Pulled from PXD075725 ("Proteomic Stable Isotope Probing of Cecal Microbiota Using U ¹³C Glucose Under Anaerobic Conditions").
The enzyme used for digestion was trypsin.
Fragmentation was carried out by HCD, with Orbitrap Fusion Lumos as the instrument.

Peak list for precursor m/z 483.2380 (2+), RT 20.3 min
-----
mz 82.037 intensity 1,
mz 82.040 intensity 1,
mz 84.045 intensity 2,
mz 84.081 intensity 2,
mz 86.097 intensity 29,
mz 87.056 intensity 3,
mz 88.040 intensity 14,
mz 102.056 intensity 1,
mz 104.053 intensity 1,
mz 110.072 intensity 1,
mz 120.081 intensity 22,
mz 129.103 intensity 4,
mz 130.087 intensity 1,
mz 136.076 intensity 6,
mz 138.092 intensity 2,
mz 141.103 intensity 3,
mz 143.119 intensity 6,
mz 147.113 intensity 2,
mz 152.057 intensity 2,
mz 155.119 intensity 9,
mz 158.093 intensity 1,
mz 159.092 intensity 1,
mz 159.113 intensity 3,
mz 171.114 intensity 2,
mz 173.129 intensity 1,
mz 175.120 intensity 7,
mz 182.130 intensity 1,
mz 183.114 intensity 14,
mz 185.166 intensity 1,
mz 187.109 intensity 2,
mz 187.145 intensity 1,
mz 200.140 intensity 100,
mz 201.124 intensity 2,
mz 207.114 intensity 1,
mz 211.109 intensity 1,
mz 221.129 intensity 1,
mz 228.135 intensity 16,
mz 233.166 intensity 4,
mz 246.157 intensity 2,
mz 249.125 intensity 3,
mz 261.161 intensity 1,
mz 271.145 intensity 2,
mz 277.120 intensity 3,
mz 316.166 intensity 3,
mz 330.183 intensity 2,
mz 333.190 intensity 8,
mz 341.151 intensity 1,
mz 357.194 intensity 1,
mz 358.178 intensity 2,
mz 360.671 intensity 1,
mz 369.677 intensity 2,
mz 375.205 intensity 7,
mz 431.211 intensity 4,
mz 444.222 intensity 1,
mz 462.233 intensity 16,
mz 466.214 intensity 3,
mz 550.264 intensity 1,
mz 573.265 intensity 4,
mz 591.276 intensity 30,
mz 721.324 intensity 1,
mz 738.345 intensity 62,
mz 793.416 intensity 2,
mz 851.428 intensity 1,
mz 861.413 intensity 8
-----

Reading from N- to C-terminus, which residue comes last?
Residue: arginine (R).

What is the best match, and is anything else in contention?
NLFEESAR 99%

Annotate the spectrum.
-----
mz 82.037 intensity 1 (unknown),
mz 82.040 intensity 1 (unknown),
mz 84.045 intensity 2 (imm E-H2O),
mz 84.081 intensity 2 (unknown),
mz 86.097 intensity 29 (imm L/I),
mz 87.056 intensity 3 (a1),
mz 88.040 intensity 14 (unknown),
mz 102.056 intensity 1 (imm E),
mz 104.053 intensity 1 (unknown),
mz 110.072 intensity 1 (unknown),
mz 120.081 intensity 22 (imm F),
mz 129.103 intensity 4 (unknown),
mz 130.087 intensity 1 (unknown),
mz 136.076 intensity 6 (unknown),
mz 138.092 intensity 2 (unknown),
mz 141.103 intensity 3 (unknown),
mz 143.119 intensity 6 (unknown),
mz 147.113 intensity 2 (unknown),
mz 152.057 intensity 2 (unknown),
mz 155.119 intensity 9 (unknown),
mz 158.093 intensity 1 (y1-NH3),
mz 159.092 intensity 1 (unknown),
mz 159.113 intensity 3 (unknown),
mz 171.114 intensity 2 (unknown),
mz 173.129 intensity 1 (unknown),
mz 175.120 intensity 7 (y1),
mz 182.130 intensity 1 (unknown),
mz 183.114 intensity 14 (unknown),
mz 185.166 intensity 1 (unknown),
mz 187.109 intensity 2 (unknown),
mz 187.145 intensity 1 (unknown),
mz 200.140 intensity 100 (a2),
mz 201.124 intensity 2 (unknown),
mz 207.114 intensity 1 (unknown),
mz 211.109 intensity 1 (b2-NH3),
mz 221.129 intensity 1 (unknown),
mz 228.135 intensity 16 (b2),
mz 233.166 intensity 4 (int. LF-CO),
mz 246.157 intensity 2 (y2),
mz 249.125 intensity 3 (int. FE-CO),
mz 261.161 intensity 1 (int. LF),
mz 271.145 intensity 2 (unknown),
mz 277.120 intensity 3 (int. FE),
mz 316.166 intensity 3 (y3-NH3),
mz 330.183 intensity 2 (unknown),
mz 333.190 intensity 8 (y3),
mz 341.151 intensity 1 (unknown),
mz 357.194 intensity 1 (b3-H2O),
mz 358.178 intensity 2 (b3-NH3),
mz 360.671 intensity 1 (y6-H2O 2+),
mz 369.677 intensity 2 (y6 2+),
mz 375.205 intensity 7 (b3),
mz 431.211 intensity 4 (unknown),
mz 444.222 intensity 1 (y4-H2O),
mz 462.233 intensity 16 (y4),
mz 466.214 intensity 3 (unknown),
mz 550.264 intensity 1 (unknown),
mz 573.265 intensity 4 (y5-H2O),
mz 591.276 intensity 30 (y5),
mz 721.324 intensity 1 (y6-NH3),
mz 738.345 intensity 62 (y6),
mz 793.416 intensity 2 (unknown),
mz 851.428 intensity 1 (y7),
mz 861.413 intensity 8 (unknown)
-----

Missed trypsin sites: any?
None were missed.

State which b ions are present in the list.
b2 and b3.